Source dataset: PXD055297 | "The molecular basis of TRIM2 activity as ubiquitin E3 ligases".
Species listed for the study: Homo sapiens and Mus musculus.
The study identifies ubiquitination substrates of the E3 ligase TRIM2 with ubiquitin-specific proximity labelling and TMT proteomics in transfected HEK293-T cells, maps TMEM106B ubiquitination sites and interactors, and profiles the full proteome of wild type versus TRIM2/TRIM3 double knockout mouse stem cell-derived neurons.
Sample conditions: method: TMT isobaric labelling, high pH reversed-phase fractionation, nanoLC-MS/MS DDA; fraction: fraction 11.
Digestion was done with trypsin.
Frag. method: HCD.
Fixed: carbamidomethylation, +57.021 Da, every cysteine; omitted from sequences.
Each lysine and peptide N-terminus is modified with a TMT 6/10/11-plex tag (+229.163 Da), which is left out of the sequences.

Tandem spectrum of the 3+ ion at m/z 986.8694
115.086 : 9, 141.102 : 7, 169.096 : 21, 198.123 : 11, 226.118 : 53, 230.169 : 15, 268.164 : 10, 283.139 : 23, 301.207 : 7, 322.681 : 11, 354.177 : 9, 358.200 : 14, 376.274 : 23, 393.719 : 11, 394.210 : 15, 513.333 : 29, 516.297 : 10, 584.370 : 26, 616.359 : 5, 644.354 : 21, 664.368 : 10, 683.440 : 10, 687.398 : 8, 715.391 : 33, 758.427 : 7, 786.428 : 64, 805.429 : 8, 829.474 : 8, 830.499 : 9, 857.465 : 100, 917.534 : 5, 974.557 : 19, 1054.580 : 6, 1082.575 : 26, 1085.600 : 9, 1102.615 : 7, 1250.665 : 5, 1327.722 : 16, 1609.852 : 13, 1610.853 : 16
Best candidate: ASQQAAAPQPAVPGQPQQGSFVAHK, near certain, 99%
Mods: only the fixed ones
Elemental formula: C125[13C]8H210N36[15N]2O38
Mass error: -0.5 ppm
Intensity explained: 93%
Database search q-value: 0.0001
Taxon: Mus musculus
Residues whose order the peaks leave open: S2-Q3, P8-Q9, P10-A11, P13-Q15, P16-Q17
Matched peaks:
m/z 141.102: int. AP-CO
m/z 169.096: int. AP
m/z 198.123: int. PQ-CO
m/z 226.118: int. PQ
m/z 230.169: tag ion
m/z 268.164: int. PAV
m/z 283.139: int. PGQ
m/z 301.207: b1
m/z 354.177: int. QPQ
m/z 376.274: y1
m/z 394.210: int. APQP
m/z 513.333: y2
m/z 516.297: b3
m/z 584.370: y3
m/z 616.359: a4
m/z 644.354: b4
m/z 664.368: y10^2
m/z 683.440: y4
m/z 687.398: a5
m/z 715.391: b5
m/z 786.428: b6
m/z 805.429: y13^2
m/z 829.474: a7
m/z 830.499: y5
m/z 857.465: b7
m/z 917.534: y6
m/z 974.557: y7
m/z 1054.580: a9
m/z 1082.575: b9
m/z 1085.600: y8-NH3
m/z 1102.615: y8
m/z 1250.665: b11
m/z 1327.722: y10
m/z 1609.852: y13
m/z 1610.853: y13 M+1